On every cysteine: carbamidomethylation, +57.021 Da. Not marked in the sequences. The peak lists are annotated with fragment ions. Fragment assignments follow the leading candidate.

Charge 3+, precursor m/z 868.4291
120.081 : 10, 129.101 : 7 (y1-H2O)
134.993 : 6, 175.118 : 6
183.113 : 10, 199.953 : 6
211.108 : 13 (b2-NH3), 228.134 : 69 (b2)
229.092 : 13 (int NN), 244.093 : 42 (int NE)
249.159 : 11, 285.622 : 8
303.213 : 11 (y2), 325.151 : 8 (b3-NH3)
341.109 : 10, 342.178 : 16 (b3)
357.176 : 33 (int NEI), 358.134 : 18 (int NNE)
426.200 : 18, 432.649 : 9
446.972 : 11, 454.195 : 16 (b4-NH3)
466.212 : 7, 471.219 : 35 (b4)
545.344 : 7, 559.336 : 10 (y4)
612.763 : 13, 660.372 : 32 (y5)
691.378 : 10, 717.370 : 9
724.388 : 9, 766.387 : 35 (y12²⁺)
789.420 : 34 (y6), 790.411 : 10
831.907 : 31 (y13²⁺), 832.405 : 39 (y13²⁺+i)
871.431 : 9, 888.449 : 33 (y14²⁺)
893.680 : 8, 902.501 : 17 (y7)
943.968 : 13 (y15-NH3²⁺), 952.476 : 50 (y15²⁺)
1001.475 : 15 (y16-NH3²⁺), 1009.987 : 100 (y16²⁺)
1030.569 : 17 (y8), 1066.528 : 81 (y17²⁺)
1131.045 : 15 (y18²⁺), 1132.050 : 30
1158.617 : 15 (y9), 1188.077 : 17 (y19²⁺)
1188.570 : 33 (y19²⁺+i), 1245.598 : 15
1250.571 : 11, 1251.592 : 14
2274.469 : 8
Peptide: INNEIDQLMNQMQQIETQQRK as its M+1 isotope
Conf.: probable, 90%
Close rivals: none
Calculated mass: 2601.2639 Da
Explained intensity: 77%
Backbone bonds with an ion: 15 of 20
Precursor neutral mass: 2602.265 Da (M+1 peak)

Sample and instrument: This one is from Homo sapiens. Affinity purification of tagged Nematostella GW182 constructs (full length, CED domain, CED tryptophan-to-alanine mutant, CED deletion, DNAJ fragment) or GST from HEK293 cell lysates, followed by LC-MS/MS on a Q Exactive. The sample: strain: HEK293; material: cells; method: affinity purification LC-MS/MS, Q Exactive. The sample was digested using trypsin. Fragment ions were generated by HCD.